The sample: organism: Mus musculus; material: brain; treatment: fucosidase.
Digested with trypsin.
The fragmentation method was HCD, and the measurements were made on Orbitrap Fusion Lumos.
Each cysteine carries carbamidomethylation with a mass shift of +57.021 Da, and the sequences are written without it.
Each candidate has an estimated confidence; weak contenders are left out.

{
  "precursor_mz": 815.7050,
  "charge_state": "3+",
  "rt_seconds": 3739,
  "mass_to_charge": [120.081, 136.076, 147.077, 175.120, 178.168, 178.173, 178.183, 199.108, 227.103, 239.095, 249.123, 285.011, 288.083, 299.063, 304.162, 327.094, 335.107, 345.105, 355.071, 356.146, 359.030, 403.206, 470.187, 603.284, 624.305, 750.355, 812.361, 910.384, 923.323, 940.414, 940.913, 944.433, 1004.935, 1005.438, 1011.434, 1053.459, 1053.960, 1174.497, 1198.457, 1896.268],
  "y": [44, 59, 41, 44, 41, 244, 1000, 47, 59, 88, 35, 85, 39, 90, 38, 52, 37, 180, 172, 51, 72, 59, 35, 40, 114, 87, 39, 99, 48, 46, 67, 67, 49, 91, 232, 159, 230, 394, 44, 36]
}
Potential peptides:
1. EPIPEEQEMDFRPVEEGEER [high]
Theoretical neutral mass: 2444.0802 Da; Share of listed intensity explained: 24%; Bonds covered: 8 of 19; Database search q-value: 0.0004; Protein: GRB10-interacting GYF protein 2 (Gigyf2, Q6Y7W8); Location: 316-335
Peak assignments: 120.081 [Imm-F], 175.120 [y1], 199.108 [a2], 227.103 [b2], 304.162 [y2], 624.305 [y10++], 940.414 [y15++], 940.913 [y15++ isotope], 944.433 [y8], 1004.935 [y16++], 1005.438 [y16++ isotope], 1053.459 [y17++], 1053.960 [y17++ isotope]